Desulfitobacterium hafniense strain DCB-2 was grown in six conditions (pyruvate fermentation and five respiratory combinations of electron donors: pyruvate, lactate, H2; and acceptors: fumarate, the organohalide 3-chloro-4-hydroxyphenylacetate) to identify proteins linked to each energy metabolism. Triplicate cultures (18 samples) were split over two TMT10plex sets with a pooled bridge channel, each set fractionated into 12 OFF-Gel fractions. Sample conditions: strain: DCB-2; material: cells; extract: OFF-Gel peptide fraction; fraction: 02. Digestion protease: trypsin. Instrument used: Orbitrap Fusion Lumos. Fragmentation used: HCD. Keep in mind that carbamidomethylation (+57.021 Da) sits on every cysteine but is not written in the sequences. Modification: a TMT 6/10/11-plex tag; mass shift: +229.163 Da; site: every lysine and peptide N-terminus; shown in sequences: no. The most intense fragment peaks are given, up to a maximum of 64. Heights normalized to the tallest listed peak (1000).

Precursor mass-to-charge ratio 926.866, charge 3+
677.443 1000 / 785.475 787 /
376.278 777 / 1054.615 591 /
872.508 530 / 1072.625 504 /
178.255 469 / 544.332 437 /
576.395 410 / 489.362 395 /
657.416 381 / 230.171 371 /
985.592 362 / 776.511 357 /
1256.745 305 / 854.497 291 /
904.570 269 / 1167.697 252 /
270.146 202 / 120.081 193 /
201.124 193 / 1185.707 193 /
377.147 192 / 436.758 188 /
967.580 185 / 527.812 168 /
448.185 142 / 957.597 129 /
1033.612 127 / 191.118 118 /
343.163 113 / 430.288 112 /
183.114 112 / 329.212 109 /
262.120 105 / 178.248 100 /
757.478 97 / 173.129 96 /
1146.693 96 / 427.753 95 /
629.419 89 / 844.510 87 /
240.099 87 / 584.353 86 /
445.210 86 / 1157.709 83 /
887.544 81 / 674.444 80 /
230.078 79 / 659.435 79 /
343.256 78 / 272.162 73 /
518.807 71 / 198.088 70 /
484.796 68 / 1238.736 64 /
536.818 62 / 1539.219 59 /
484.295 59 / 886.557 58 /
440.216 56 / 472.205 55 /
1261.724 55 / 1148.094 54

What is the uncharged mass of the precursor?
It comes to 2777.576 Da, via (m/z − 1.00728) × 3.

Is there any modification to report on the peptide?
Modifications to report: none.

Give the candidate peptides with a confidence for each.
LSNLQSLSLAFNDLEQVTSLK, high

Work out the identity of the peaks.
m/z 376.278: y1
m/z 489.362: y2
m/z 576.395: y3
m/z 677.443: y4
m/z 776.511: y5
m/z 904.570: y6
m/z 1033.612: y7
m/z 1146.693: y8
m/z 1261.724: y9
m/z 343.256: b1
m/z 430.288: b2
m/z 544.332: b3
m/z 657.416: b4
m/z 785.475: b5
m/z 872.508: b6
m/z 985.592: b7
m/z 1072.625: b8
m/z 1185.707: b9
m/z 1256.745: b10
m/z 659.435: y4-H2O
m/z 886.557: y6-H2O
m/z 887.544: y6-NH3
m/z 854.497: b6-H2O
m/z 967.580: b7-H2O
m/z 1054.615: b8-H2O
m/z 1167.697: b9-H2O
m/z 1238.736: b10-H2O
m/z 629.419: a4
m/z 757.478: a5
m/z 844.510: a6
m/z 957.597: a7
m/z 1157.709: a9
m/z 173.129: internal-SL-CO
m/z 183.114: internal-SL-H2O
m/z 201.124: internal-SL
m/z 230.078: internal-ND
m/z 262.120: internal-FN
m/z 272.162: internal-SLA
m/z 343.163: internal-NDL
m/z 377.147: internal-FND
m/z 448.185: internal-AFND
m/z 472.205: internal-NDLE
m/z 120.081: immonium F
m/z 230.171: whole tag

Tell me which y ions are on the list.
y1, y2, y3, y4, y5, y6, y7, y8 and y9.

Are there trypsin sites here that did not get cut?
Missed cleavages: none.

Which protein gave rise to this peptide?
Ig domain protein (Dhaf_4481, B8FWI4), residues 553 to 573.

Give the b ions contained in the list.
b1, b2, b3, b4, b5, b6, b7, b8, b9 and b10.